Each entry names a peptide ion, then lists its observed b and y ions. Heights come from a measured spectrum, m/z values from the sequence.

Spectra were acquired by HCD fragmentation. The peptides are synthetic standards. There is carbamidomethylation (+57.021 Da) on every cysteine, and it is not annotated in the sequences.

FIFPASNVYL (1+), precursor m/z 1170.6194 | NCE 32
(261.160, 759) "b2"
(295.165, 210) "y2"
(408.228, 230) "b3"
(505.281, 150) "b4"
(576.318, 90) "b5"
(595.309, 80) "y5"
(663.350, 90) "b6"
(763.398, 999) "y7"
(777.393, 130) "b7"
(876.461, 270) "b8"
(910.467, 330) "y8"
(1039.525, 70) "b9"

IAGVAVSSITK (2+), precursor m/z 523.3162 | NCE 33
(147.113, 50) "y1"
(185.128, 529) "b2"
(242.150, 509) "b3"
(248.160, 140) "y2"
(341.218, 70) "b4"
(353.211, 20) "y7^2+"
(361.245, 70) "y3"
(402.745, 10) "y8^2+"
(412.255, 40) "b5"
(448.277, 120) "y4"
(535.309, 340) "y5"
(634.377, 320) "y6"
(685.388, 10) "b8"
(705.414, 999) "y7"
(804.483, 100) "y8"
(861.504, 989) "y9"
(932.541, 629) "y10"

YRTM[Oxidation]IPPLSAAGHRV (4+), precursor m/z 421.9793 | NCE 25
(233.130, 70) "y7^3+"
(270.156, 20) "y5^2+"
(284.631, 120) "b4^2+"
(320.172, 10) "b2"
(335.526, 260) "y10^3+"
(341.173, 20) "b5^2+"
(349.191, 30) "y7^2+"
(389.699, 30) "b6^2+"
(405.733, 30) "y8^2+"
(411.246, 20) "y3"
(421.219, 40) "b3"
(454.259, 360) "y9^2+"
(468.268, 60) "y4"
(494.768, 10) "b8^2+"
(502.785, 999) "y10^2+"
(539.305, 50) "y5"
(568.255, 320) "b4"
(610.342, 30) "y6"
(681.339, 150) "b5"
(697.374, 120) "y7"
(810.458, 30) "y8"
(907.511, 30) "y9"

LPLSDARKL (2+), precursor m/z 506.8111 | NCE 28
(211.144, 140) "b2"
(324.228, 30) "b3"
(401.743, 60) "y7^2+"
(441.264, 80) "b8^2+"
(450.269, 999) "y8^2+"
(487.335, 70) "y4"
(526.287, 20) "b5"
(602.362, 50) "y5"
(689.394, 250) "y6"
(802.478, 220) "y7"
(899.531, 90) "y8"

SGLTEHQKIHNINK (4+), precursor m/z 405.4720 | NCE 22
(145.061, 120) "b2"
(147.113, 20) "y1"
(258.145, 20) "b3"
(261.156, 10) "y2"
(313.174, 10) "y5^2+"
(369.716, 40) "y6^2+"
(377.884, 40) "y9^3+"
(420.898, 30) "y10^3+"
(454.581, 569) "y11^3+"
(488.283, 20) "y4"
(491.592, 10) "b13^3+"
(492.276, 779) "y12^3+"
(497.793, 30) "y8^2+"
(511.283, 999) "y13^3+"
(566.323, 90) "y9^2+"
(625.342, 20) "y5"
(630.844, 40) "y10^2+"
(681.368, 110) "y11^2+"

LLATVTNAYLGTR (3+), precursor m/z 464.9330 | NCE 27
(175.119, 30) "y1"
(223.640, 20) "y4^2+"
(227.175, 250) "b2"
(298.213, 50) "b3"
(305.171, 60) "y5^2+"
(333.188, 709) "y3"
(399.260, 60) "b4"
(446.272, 999) "y4"
(498.329, 50) "b5"
(599.376, 10) "b6"
(609.336, 480) "y5"
(680.373, 120) "y6"
(713.419, 110) "b7"
(784.456, 210) "b8"
(794.416, 110) "y7"
(895.463, 130) "y8"
(947.520, 20) "b9"
(994.532, 40) "y9"

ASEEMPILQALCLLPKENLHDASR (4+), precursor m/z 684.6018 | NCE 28
(159.076, 78) "b2"
(175.119, 11) "y1"
(288.119, 44) "b3"
(293.141, 11) "y5^2+"
(333.188, 44) "y3"
(417.162, 178) "b4"
(448.215, 33) "y4"
(535.273, 11) "y9^2+"
(548.202, 78) "b5"
(555.963, 22) "y14^3+"
(579.642, 22) "y15^3+"
(583.799, 211) "y10^2+"
(585.274, 33) "y5"
(622.328, 33) "y16^3+"
(640.341, 67) "y11^2+"
(660.023, 78) "y17^3+"
(696.883, 33) "y12^2+"
(697.717, 22) "y18^3+"
(730.068, 999) "y19^3+"
(773.749, 155) "y20^3+"
(776.899, 122) "y13^2+"
(812.401, 11) "y7"
(833.441, 111) "y14^2+"
(868.959, 178) "y15^2+"
(932.989, 155) "y16^2+"
(941.444, 22) "y8"
(989.531, 278) "y17^2+"
(1046.073, 44) "y18^2+"
(1094.599, 100) "y19^2+"
(1166.591, 100) "y10"
(1279.675, 11) "y11"

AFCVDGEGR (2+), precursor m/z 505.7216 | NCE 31
(175.119, 50) "y1"
(219.113, 190) "b2"
(232.140, 160) "y2"
(361.183, 20) "y3"
(379.143, 200) "b3"
(396.669, 160) "y7^2+"
(418.204, 509) "y4"
(470.203, 40) "y8^2+"
(533.231, 859) "y5"
(632.300, 749) "y6"
(792.331, 999) "y7"
(939.399, 10) "y8"

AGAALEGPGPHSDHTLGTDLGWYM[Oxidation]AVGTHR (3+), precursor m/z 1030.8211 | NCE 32
(129.066, 250) "b2"
(175.119, 666) "y1"
(200.103, 999) "b3"
(271.140, 999) "b4"
(312.178, 166) "y2"
(384.224, 333) "b5"
(470.247, 749) "y4"
(513.267, 250) "b6"
(569.315, 250) "y5"
(570.288, 166) "b7"
(597.280, 166) "y10^2+"
(640.353, 583) "y6"
(649.300, 166) "b14^2+"
(699.823, 333) "b15^2+"
(756.365, 166) "b16^2+"
(787.388, 583) "y7"
(835.400, 166) "b18^2+"
(892.914, 833) "b19^2+"
(949.456, 166) "b20^2+"
(950.451, 416) "y8"
(958.474, 166) "b11"
(977.966, 500) "b21^2+"
(1136.531, 333) "y9"
(1152.538, 416) "b23^2+"
(1160.533, 250) "b13"
(1193.552, 666) "y10"
(1261.088, 333) "y23^2+"
(1261.574, 500) "b25^2+"
(1289.598, 916) "y24^2+"
(1306.636, 583) "y11"
(1354.120, 333) "y25^2+"
(1410.661, 250) "y26^2+"
(1421.663, 250) "y12"
(1579.732, 333) "y14"